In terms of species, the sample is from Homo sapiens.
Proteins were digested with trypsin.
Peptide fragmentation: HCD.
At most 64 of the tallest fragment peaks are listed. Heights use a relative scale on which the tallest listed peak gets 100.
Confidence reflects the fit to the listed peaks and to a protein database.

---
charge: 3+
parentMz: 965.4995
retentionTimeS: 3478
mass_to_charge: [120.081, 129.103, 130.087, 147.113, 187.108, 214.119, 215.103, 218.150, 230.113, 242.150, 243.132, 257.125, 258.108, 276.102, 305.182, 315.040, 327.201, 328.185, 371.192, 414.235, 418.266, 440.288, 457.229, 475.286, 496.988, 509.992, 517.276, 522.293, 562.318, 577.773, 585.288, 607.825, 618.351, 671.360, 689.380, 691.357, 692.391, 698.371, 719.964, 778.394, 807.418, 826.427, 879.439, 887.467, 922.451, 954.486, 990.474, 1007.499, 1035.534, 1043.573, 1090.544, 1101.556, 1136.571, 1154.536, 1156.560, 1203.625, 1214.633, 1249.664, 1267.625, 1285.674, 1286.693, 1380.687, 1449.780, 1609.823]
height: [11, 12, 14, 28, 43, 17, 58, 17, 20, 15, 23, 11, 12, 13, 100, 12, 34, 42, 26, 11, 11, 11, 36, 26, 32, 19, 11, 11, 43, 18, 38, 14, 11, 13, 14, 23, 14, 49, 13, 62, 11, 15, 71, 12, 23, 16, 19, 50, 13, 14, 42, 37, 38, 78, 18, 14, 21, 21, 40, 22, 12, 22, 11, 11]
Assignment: DVLEQIQQFLATQLIM(+15.99)QTSESGISAK
How sure: 99%
Formula: C125H208N32O44S
Explained intensity: 76%
Bonds covered: 23 of 25
From protein: Bromodomain-containing protein 8 (BRD8, Q9H0E9)
Residues: 803-828
Protein's organism: Homo sapiens
Observed mass: 2893.477 Da
Peak assignments: immonium F (120.081), y1-18 (129.103), y1-17 (130.087), y1 (147.113), a2 (187.108), b2 (215.103), y2 (218.150), internal TQ (230.113), internal QI (242.150), internal LE (243.132), internal QQ (257.125), internal EQ (258.108), internal M(+15.99)Q (276.102), y3 (305.182), b3 (328.185), internal LEQ (371.192), internal LATQ (414.235), y4 (418.266), b4 (457.229), y5 (475.286), internal IQQF (517.276), y6 (562.318), y11(2+) (577.773), b5 (585.288), y7 (691.357), b6 (698.371), y8 (778.394), b7 (826.427), y9 (879.439), b8 (954.486), y10-17 (990.474), y10 (1007.499), y20-17(2+) (1090.544), b9 (1101.556), y11 (1154.536), y12-64 (1203.625), b10 (1214.633), y12 (1267.625), b11 (1285.674), y13 (1380.687), y15 (1609.823)